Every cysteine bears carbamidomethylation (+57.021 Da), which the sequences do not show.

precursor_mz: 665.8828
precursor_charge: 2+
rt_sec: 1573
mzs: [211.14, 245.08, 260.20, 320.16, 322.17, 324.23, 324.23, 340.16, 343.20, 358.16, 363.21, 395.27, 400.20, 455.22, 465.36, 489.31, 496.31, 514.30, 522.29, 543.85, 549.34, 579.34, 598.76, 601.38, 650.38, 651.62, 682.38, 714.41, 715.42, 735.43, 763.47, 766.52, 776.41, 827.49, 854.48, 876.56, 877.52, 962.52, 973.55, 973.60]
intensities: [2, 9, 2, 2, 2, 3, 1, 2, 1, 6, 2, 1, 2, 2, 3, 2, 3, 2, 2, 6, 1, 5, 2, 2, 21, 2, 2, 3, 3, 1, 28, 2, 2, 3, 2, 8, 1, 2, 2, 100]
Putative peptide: EDIPLLATAFLK (prob. 99%)
Mods: none | Molecular formula: C63H103N13O18 | Monoisotopic mass: 1329.7544 Da | Precursor mass error: -2.5 ppm | Explained intensity: 80% | Backbone bonds with an ion: 7 of 11 | Taxon: Akkermansia muciniphila | Observed mass: 1329.751 Da
Peaks accounted for:
973.60: y_9
763.47: y_7
650.38: y_6
245.08: b_2
876.56: y_8
358.16: b_3
543.85: y_10++
579.34: y_5
496.31: int. PLLAT
324.23: int. IPL
211.14: int. IP
455.22: b_4
320.16: int. TAF
260.20: y_2

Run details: The specimen is from Akkermansia muciniphila ATCC BAA-835. Experimental condition: strain: ATCC BAA-835; treatment: monoculture; medium: BHI base medium; material: cell pellet; time: 24 h. Digestion protease: trypsin. Spectrometer: timsTOF Pro.